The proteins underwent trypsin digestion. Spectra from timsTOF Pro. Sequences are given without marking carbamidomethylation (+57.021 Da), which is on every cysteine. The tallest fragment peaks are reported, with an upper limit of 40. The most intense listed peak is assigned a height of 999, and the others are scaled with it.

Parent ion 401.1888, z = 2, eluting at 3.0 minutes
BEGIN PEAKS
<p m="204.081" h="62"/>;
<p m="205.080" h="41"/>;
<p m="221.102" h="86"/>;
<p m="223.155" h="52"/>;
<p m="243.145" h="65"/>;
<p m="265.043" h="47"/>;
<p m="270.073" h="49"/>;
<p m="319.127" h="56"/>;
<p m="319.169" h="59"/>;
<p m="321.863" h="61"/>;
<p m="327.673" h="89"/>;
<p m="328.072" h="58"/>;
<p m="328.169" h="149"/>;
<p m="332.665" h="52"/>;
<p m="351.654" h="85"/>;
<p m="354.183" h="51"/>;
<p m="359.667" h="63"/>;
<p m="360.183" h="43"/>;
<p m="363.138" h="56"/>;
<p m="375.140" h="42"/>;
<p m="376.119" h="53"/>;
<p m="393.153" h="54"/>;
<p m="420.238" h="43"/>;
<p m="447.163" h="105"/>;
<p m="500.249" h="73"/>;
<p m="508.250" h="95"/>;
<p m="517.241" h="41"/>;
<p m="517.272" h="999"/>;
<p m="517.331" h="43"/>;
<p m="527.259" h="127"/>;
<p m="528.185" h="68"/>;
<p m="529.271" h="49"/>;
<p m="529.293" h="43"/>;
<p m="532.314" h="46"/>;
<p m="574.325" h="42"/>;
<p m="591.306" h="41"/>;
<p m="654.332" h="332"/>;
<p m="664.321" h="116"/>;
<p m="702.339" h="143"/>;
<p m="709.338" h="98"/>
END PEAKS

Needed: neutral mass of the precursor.
Result 800.363 Da; calc: (m/z − 1.00728) × 2.

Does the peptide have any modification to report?
Yes, modified as follows: oxidation on M1.

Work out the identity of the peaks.
517.272 is y5 | 654.332 is y6 | 327.673 is y6^2 | 528.185 is b5 | 500.249 is y5-NH3 | 221.102 is b2-CH4SO | 393.153 is b4-CH4SO

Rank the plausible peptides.
M[+15.9949]HDGAVR (strong)